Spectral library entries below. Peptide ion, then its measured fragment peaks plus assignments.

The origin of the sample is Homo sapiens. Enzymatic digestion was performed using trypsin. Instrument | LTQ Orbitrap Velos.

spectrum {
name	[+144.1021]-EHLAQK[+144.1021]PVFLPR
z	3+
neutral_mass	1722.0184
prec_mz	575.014
No. | Product m/z | INTENSITY | assignment
1 | 110.07 | 20 | imm(H)
2 | 136.08 | 5 | 
3 | 145.11 | 18 | cleaved tag
4 | 145.12 | 5 | 
5 | 158.09 | 4 | y1-NH3
6 | 163.12 | 5 | 
7 | 169.13 | 4 | internal PV-CO
8 | 175.12 | 18 | y1
9 | 197.13 | 4 | internal PV
10 | 223.16 | 8 | internal HL-CO
11 | 228.18 | 8 | 
12 | 246.16 | 16 | a1
13 | 249.10 | 5 | 
14 | 251.15 | 11 | internal HL
15 | 255.15 | 23 | y2-NH3
16 | 267.11 | 8 | 
17 | 272.17 | 14 | y2
18 | 274.15 | 22 | b1
19 | 291.22 | 7 | 
20 | 301.20 | 4 | 
21 | 344.20 | 6 | internal PVF
22 | 383.22 | 4 | a2
23 | 385.26 | 5 | y3
24 | 411.21 | 23 | b2
25 | 444.53 | 7 | 
26 | 467.23 | 5 | 
27 | 472.31 | 5 | internal AQK[+144.1021]
28 | 483.97 | 5 | y11+++
29 | 484.30 | 22 | 
30 | 496.30 | 5 | a3
31 | 498.30 | 38 | b6++
32 | 500.83 | 12 | y7++
33 | 524.30 | 15 | b3
34 | 532.33 | 18 | y4
35 | 534.98 | 4 | 
36 | 540.65 | 8 | 
37 | 555.85 | 4 | 
38 | 556.34 | 11 | y8-NH3++
39 | 564.85 | 4 | y8++
40 | 569.01 | 5 | prec-H2O+++
41 | 569.34 | 10 | prec-NH3+++
42 | 577.35 | 4 | 
43 | 582.36 | 6 | 
44 | 582.86 | 7 | 
45 | 585.39 | 5 | internal LAQK[+144.1021]
46 | 595.33 | 10 | b4
47 | 596.36 | 11 | b8++
48 | 600.37 | 38 | y9++
49 | 631.39 | 7 | y5
50 | 655.90 | 5 | 
51 | 656.92 | 33 | y10++
52 | 669.90 | 9 | b9++
53 | 693.86 | 5 | 
54 | 722.45 | 4 | 
55 | 723.39 | 6 | b5
56 | 725.45 | 26 | y11++
57 | 725.95 | 26 | y11++ M+1
58 | 728.45 | 100 | y6
59 | 740.42 | 4 | 
60 | 780.96 | 9 | 
61 | 781.46 | 10 | 
62 | 789.97 | 29 | 
63 | 851.49 | 5 | 
64 | 1199.74 | 8 | y9
}
Reliability: 99%

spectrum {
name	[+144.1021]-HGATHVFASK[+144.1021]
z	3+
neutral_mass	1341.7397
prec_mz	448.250
No. | Product m/z | INTENSITY | assignment
1 | 104.11 | 2 | 
2 | 110.07 | 70 | imm(H)
3 | 111.05 | 2 | 
4 | 120.08 | 11 | imm(F)
5 | 145.11 | 12 | cleaved tag
6 | 163.12 | 6 | 
7 | 167.09 | 2 | 
8 | 179.06 | 3 | 
9 | 191.12 | 4 | internal FA-CO
10 | 195.09 | 5 | 
11 | 209.14 | 4 | internal HV-CO
12 | 211.12 | 4 | 
13 | 219.11 | 2 | internal FA
14 | 219.15 | 10 | internal VF-CO
15 | 228.18 | 5 | 
16 | 237.13 | 2 | internal HV
17 | 247.14 | 3 | internal VF
18 | 248.11 | 3 | 
19 | 264.11 | 2 | 
20 | 266.12 | 3 | 
21 | 282.17 | 5 | b1
22 | 288.66 | 13 | 
23 | 291.21 | 32 | y1
24 | 293.67 | 2 | 
25 | 301.67 | 11 | 
26 | 302.66 | 10 | 
27 | 309.67 | 2 | 
28 | 310.67 | 68 | 
29 | 315.66 | 13 | b5-H2O++
30 | 324.67 | 50 | b5++
31 | 349.16 | 2 | 
32 | 360.21 | 4 | 
33 | 367.17 | 2 | internal GATH
34 | 372.15 | 4 | 
35 | 374.20 | 7 | b6++
36 | 378.24 | 38 | y2
37 | 410.22 | 11 | b3
38 | 431.27 | 5 | y3-H2O
39 | 444.60 | 3 | 
40 | 466.24 | 2 | 
41 | 467.24 | 10 | 
42 | 476.23 | 3 | 
43 | 491.26 | 2 | 
44 | 493.26 | 61 | b4-H2O
45 | 499.22 | 3 | 
46 | 504.23 | 3 | 
47 | 511.27 | 16 | b4
48 | 527.22 | 4 | 
49 | 531.29 | 2 | y9++
50 | 575.30 | 2 | 
51 | 576.31 | 3 | 
52 | 578.34 | 4 | y4-H2O
53 | 590.82 | 2 | 
54 | 594.35 | 4 | 
55 | 596.35 | 100 | y4
56 | 599.82 | 7 | 
57 | 602.32 | 4 | 
58 | 603.29 | 2 | 
59 | 604.30 | 4 | 
60 | 620.34 | 11 | a5
61 | 630.32 | 10 | b5-H2O
62 | 648.33 | 25 | b5
63 | 695.42 | 20 | y5
64 | 832.48 | 2 | y6
}
Reliability: 99%

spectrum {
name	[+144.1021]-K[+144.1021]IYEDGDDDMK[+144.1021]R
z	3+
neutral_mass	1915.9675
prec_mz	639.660
No. | Product m/z | INTENSITY | assignment
1 | 136.08 | 5 | imm(Y)
2 | 145.11 | 7 | cleaved tag
3 | 163.12 | 3 | 
4 | 175.12 | 26 | y1
5 | 195.16 | 4 | 
6 | 209.16 | 7 | b1++
7 | 228.18 | 6 | 
8 | 251.70 | 4 | 
9 | 265.70 | 5 | b2++
10 | 273.20 | 4 | 
11 | 289.68 | 86 | y3++
12 | 291.21 | 4 | 
13 | 301.20 | 4 | 
14 | 333.23 | 13 | 
15 | 338.68 | 3 | y4-NH3++
16 | 346.19 | 4 | 
17 | 347.19 | 67 | y4++
18 | 352.24 | 3 | 
19 | 396.20 | 3 | y5-NH3++
20 | 397.75 | 6 | 
21 | 404.21 | 3 | 
22 | 404.71 | 83 | y5++
23 | 411.75 | 15 | b4++
24 | 417.30 | 14 | b1
25 | 422.25 | 3 | 
26 | 434.25 | 3 | 
27 | 447.31 | 3 | y2
28 | 462.22 | 3 | y6++
29 | 469.26 | 29 | b5++
30 | 489.73 | 4 | 
31 | 490.73 | 100 | y7++
32 | 497.77 | 5 | b6++
33 | 502.39 | 5 | a2
34 | 530.39 | 12 | b2
35 | 548.24 | 16 | y8++
36 | 555.29 | 8 | b7++
37 | 578.35 | 15 | y3
38 | 591.63 | 4 | 
39 | 612.82 | 4 | 
40 | 619.65 | 6 | 
41 | 633.66 | 20 | prec-H2O+++
42 | 664.31 | 4 | 
43 | 665.46 | 3 | a3
44 | 670.31 | 5 | b9++
45 | 693.38 | 11 | y4
46 | 694.30 | 14 | y10++
47 | 750.84 | 11 | y11++
48 | 793.42 | 8 | 
49 | 808.41 | 10 | y5
50 | 822.49 | 12 | b4
51 | 836.36 | 5 | 
52 | 871.93 | 4 | b11++
53 | 877.93 | 6 | 
54 | 880.94 | 4 | 
55 | 885.93 | 4 | 
56 | 886.94 | 42 | 
57 | 936.52 | 3 | 
58 | 937.52 | 30 | b5
59 | 980.46 | 9 | y7
60 | 1095.48 | 4 | y8
61 | 1109.57 | 7 | b7
62 | 1224.59 | 9 | b8
63 | 1339.62 | 9 | b9
64 | 1387.59 | 4 | y10
}
Reliability: 99%

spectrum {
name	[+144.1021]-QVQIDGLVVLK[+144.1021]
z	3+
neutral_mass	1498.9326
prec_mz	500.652
No. | Product m/z | INTENSITY | assignment
1 | 105.24 | 3 | 
2 | 110.07 | 21 | 
3 | 120.08 | 22 | 
4 | 122.49 | 3 | 
5 | 123.12 | 5 | 
6 | 132.69 | 4 | 
7 | 133.09 | 13 | 
8 | 135.52 | 4 | 
9 | 136.08 | 6 | 
10 | 142.16 | 4 | 
11 | 145.11 | 17 | cleaved tag
12 | 163.12 | 22 | 
13 | 171.15 | 8 | 
14 | 172.13 | 5 | 
15 | 175.12 | 15 | 
16 | 183.96 | 4 | 
17 | 197.13 | 4 | 
18 | 208.66 | 4 | 
19 | 216.12 | 28 | 
20 | 230.20 | 5 | 
21 | 258.20 | 6 | 
22 | 260.34 | 4 | 
23 | 263.07 | 6 | 
24 | 266.99 | 4 | 
25 | 273.17 | 6 | b1
26 | 282.19 | 9 | 
27 | 284.68 | 7 | 
28 | 285.18 | 10 | 
29 | 291.22 | 100 | y1
30 | 291.70 | 5 | 
31 | 301.05 | 4 | 
32 | 341.01 | 3 | 
33 | 343.29 | 4 | 
34 | 358.26 | 4 | 
35 | 392.24 | 12 | 
36 | 397.17 | 4 | 
37 | 402.25 | 8 | 
38 | 404.30 | 39 | y2
39 | 405.31 | 6 | 
40 | 420.26 | 11 | 
41 | 429.09 | 57 | 
42 | 438.28 | 4 | 
43 | 444.26 | 7 | 
44 | 449.27 | 5 | 
45 | 486.29 | 5 | 
46 | 491.29 | 23 | 
47 | 495.16 | 4 | 
48 | 503.37 | 37 | y3
49 | 519.31 | 13 | 
50 | 573.96 | 4 | 
51 | 602.44 | 17 | y4
52 | 604.38 | 9 | 
53 | 613.38 | 12 | b4
54 | 632.39 | 5 | 
55 | 700.40 | 6 | a5
56 | 728.41 | 6 | b5
57 | 747.42 | 28 | 
58 | 785.43 | 44 | b6
59 | 837.55 | 4 | 
60 | 849.33 | 4 | 
61 | 870.55 | 6 | y7-NH3
62 | 894.45 | 5 | 
63 | 898.51 | 18 | b7
64 | 922.13 | 5 | 
}
Reliability: 99%